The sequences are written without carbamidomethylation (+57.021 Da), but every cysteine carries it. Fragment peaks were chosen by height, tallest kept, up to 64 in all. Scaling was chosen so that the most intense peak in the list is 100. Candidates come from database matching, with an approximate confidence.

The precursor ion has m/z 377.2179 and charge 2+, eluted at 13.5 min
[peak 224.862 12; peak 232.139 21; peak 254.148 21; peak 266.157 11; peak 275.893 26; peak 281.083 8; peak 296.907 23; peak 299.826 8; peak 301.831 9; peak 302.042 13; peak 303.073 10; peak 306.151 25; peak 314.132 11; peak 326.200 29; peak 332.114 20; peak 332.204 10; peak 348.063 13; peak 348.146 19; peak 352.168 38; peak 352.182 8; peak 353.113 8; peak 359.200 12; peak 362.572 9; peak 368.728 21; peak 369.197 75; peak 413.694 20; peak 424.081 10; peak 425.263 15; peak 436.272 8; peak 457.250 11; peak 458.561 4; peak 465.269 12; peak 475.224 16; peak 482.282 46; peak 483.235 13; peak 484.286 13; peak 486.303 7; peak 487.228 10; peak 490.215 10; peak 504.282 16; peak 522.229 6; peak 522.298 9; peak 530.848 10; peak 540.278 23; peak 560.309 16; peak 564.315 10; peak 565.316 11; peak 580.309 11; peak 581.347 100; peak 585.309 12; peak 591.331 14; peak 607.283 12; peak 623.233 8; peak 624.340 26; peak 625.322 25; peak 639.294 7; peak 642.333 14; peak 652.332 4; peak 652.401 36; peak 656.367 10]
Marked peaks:
| m/z | ion |
|---|---|
| 232.14 | y2 +GR |
| 369.20 | y3 +H |
| 482.28 | y4 +L |
| 581.35 | y5 +V |
| 522.30 | b5 |
| 352.17 | y3-NH3 |
| 564.32 | y5-NH3 |
| 254.15 | b3-H2O |
ID: TAVLHGR
How sure: 90%
Molecular formula: C32H56N12O9; Theoretical neutral mass: 752.4293 Da; Explained intensity: 31%; Cleavages seen: 4 of 6; Protein match: glutathione-specific gamma-glutamylcyclotransferase (CCNA_02303, A0A0H3CAC2); Location: 30-36; Observed mass: 752.421 Da; Order taken from the database: T1-A2, G6-R7

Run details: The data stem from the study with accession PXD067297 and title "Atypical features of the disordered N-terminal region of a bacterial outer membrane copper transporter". Species of origin: Caulobacter vibrioides NA1000. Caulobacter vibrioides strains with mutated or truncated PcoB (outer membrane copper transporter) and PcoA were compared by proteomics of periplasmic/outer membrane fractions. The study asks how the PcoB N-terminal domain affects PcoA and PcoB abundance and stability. The sample: strain: NA1000; medium: PYE. The protease here was trypsin. The data come from timsTOF Pro.